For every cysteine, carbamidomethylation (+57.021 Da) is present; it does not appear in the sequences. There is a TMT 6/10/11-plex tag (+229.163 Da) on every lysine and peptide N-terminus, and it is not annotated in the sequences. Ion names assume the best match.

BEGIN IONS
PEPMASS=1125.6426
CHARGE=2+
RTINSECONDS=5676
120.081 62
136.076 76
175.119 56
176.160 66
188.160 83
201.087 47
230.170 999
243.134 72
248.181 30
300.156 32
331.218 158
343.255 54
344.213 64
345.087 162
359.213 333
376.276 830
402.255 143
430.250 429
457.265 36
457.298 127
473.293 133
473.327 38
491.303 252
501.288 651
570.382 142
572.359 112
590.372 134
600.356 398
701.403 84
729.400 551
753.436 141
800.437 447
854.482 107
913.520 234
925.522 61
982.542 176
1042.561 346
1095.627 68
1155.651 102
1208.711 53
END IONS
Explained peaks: 136.076 -> Y immonium, 201.087 -> internal EA, 230.170 -> cleaved tag, 243.134 -> internal LE, 300.156 -> internal AVE, 331.218 -> a1, 359.213 -> b1, 376.276 -> y1, 402.255 -> a2, 430.250 -> b2, 473.293 -> a3, 491.303 -> y2, 501.288 -> b3, 572.359 -> y3-18, 590.372 -> y3, 600.356 -> b4, 701.403 -> a5, 729.400 -> b5, 753.436 -> y4, 800.437 -> b6, 854.482 -> y5, 913.520 -> b7, 925.522 -> y6, 982.542 -> y7, 1042.561 -> b8, 1095.627 -> y8, 1155.651 -> b9, 1208.711 -> y9
Best hit: EAAVEALELLGATYVDK (very strong)
Chemical formula: C96[13C]8H170N20[15N]2O32; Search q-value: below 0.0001; Measured neutral mass: 2249.271 Da; Order taken from the database: none

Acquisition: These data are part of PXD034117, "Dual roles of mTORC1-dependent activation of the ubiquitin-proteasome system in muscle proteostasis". organism=Mus musculus. Conditions of this sample: material: skeletal muscle. Proteolysis was carried out with trypsin. For these measurements the instrument was Q Exactive HF.